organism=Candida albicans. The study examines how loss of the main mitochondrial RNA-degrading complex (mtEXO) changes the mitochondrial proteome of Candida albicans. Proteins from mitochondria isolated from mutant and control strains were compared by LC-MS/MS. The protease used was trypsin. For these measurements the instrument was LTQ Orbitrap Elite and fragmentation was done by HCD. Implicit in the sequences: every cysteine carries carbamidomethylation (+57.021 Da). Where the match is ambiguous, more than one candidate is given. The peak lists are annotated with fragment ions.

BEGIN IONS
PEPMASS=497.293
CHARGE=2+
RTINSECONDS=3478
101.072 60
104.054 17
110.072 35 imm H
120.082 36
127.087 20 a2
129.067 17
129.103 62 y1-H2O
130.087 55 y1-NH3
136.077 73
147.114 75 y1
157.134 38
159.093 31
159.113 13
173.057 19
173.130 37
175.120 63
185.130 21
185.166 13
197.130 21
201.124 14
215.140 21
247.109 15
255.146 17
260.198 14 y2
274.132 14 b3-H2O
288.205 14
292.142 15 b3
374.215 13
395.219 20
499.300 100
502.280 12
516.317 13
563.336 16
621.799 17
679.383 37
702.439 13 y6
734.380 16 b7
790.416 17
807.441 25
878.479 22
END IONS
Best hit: GPHIDTLIK
Match confidence: uncertain, 50%
Competing matches: anything else - uncertain, 50%